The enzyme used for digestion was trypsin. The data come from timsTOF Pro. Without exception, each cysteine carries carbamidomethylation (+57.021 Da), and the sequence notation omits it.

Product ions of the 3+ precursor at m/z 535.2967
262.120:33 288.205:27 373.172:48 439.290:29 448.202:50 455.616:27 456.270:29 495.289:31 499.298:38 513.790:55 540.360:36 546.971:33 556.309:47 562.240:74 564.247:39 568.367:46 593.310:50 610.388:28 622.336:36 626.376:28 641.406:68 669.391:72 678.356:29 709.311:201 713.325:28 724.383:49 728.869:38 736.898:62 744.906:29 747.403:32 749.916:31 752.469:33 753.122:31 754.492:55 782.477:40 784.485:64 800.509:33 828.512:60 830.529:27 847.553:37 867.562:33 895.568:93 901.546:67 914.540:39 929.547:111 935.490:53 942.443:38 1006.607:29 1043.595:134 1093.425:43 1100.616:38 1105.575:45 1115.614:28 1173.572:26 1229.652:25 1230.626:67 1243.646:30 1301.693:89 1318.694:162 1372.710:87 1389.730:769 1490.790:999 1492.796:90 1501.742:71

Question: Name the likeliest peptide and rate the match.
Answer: ITAGRLGLLFNGEDK
Reliability: very strong

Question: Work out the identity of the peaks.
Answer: y3-H2O 373.172, b9-H2O++ 439.290, y4 448.202, b5 499.298, y5 562.240, y11-H2O++ 622.336, a7 641.406, b7 669.391, y6 709.311, y14-H2O++ 736.898, a8 754.492, b8 782.477, b9 895.568, y8 935.490, y10 1105.575, y11-H2O 1243.646, y12-NH3 1301.693, y12 1318.694, y13-NH3 1372.710, y13 1389.730, y14 1490.790

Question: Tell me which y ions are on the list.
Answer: y4, y5, y6, y8, y10, y12, y13 and y14.

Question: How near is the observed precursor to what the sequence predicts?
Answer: Since the calculated m/z is 535.2983, the error works out to -2.9 ppm.

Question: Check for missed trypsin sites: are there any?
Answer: The missed-cleavage count is 1, with no cut after R5.